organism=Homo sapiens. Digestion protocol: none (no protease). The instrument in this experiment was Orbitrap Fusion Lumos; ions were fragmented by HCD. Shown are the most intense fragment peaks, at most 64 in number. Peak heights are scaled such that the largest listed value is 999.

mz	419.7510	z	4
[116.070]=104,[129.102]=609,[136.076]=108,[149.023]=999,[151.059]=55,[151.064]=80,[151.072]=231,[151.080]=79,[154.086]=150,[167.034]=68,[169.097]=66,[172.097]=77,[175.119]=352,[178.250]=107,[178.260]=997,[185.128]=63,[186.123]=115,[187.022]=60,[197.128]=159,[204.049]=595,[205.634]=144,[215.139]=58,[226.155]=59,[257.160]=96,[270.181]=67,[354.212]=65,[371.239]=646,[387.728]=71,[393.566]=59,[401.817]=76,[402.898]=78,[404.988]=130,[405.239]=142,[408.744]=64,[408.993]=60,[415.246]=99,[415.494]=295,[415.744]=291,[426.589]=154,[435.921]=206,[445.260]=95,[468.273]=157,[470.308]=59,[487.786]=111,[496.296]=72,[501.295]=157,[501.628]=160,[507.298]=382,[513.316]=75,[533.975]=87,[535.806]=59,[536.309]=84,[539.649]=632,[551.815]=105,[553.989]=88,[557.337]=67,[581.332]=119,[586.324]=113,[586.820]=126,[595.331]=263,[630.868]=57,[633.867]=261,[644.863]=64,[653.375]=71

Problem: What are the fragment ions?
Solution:
175.119,y1
371.239,y3
186.123,y3++
470.308,y4
557.337,y5
535.806,y9++
633.867,y11++
507.298,y13+++
205.634,b3++
496.296,b8++
402.898,b10+++
653.375,b11++
435.921,b11+++
468.273,b12+++
501.295,b13+++
257.160,y2-NH3
354.212,y3-NH3
487.786,b8-NH3++
551.815,b9-NH3++
595.331,b10-NH3++
644.863,b11-NH3++
415.246,precursor-H2O++++
415.494,precursor-NH3++++
415.744,precursor-NH3++++ M+1
501.628,b13+++ M+1

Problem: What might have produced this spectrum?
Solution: RPRPVQRTQSVPVR (confidence 0.99)

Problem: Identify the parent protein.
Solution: RAS protein activator like-3 (RASAL3, Q86YV0), residues 810 to 823.

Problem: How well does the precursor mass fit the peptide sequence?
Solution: m/z calculated: 419.7511. Resulting error: -0.3 ppm.